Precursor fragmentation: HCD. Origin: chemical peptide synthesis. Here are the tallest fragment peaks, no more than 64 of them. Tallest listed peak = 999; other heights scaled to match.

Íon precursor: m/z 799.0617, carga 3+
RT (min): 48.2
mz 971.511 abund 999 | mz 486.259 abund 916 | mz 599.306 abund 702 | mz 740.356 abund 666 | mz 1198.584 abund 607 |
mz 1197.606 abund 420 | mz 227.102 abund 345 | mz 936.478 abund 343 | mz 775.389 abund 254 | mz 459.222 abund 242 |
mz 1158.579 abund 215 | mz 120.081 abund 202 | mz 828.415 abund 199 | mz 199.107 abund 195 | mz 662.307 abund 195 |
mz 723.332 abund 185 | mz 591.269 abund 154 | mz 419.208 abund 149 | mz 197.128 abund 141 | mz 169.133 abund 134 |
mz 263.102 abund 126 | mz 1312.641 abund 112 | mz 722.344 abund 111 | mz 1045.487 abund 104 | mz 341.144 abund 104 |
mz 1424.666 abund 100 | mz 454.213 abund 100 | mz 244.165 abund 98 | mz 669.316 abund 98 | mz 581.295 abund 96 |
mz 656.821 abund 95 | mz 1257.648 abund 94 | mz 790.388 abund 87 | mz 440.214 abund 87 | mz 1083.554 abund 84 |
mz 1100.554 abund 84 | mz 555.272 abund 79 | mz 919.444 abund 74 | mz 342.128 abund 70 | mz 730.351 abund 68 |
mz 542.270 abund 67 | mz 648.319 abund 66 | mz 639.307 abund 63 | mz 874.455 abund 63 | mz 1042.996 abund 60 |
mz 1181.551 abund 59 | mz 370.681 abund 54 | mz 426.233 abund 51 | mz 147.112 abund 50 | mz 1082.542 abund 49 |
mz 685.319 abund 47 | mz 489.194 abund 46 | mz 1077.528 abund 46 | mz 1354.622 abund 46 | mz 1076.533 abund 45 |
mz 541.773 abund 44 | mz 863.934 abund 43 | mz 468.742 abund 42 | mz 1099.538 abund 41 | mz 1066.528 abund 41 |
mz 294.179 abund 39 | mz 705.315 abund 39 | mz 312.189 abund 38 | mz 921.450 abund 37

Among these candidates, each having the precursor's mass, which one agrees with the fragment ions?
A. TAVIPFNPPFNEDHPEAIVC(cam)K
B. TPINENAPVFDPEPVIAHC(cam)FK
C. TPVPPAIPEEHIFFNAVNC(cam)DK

B

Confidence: probable, 95%
Annotated peaks:
m/z 120.08: imm. F
m/z 147.11: y1
m/z 169.13: internal PV-CO
m/z 197.13: internal PV
m/z 199.11: b2
m/z 227.10: internal PE
m/z 263.10: internal FD
m/z 294.18: y2
m/z 312.19: b3
m/z 342.13: internal DPE
m/z 426.23: b4
m/z 454.21: y3
m/z 459.22: internal PVFD
m/z 486.26: y8(2+)
m/z 489.19: internal FDPE
m/z 541.77: y9-H2O(2+)
m/z 542.27: y9-NH3(2+)
m/z 555.27: b5
m/z 591.27: y4
m/z 599.31: y10(2+)
m/z 639.31: internal PINENA
m/z 656.82: y11(2+)
m/z 662.31: y5
m/z 669.32: b6
m/z 685.32: internal PVFDPE
m/z 722.34: b7-H2O
m/z 723.33: b7-NH3
m/z 730.35: y12(2+)
m/z 740.36: b7
m/z 775.39: y6
m/z 828.42: y14(2+)
m/z 863.93: y15(2+)
m/z 874.46: y7
m/z 919.44: b9-NH3
m/z 936.48: b9
m/z 971.51: y8
m/z 1043.00: b19-NH3(2+)
m/z 1066.53: b10-NH3
m/z 1082.54: y9-H2O
m/z 1083.55: b10
m/z 1100.55: y9
m/z 1181.55: b11-NH3
m/z 1197.61: y10
m/z 1312.64: y11
m/z 1424.67: b13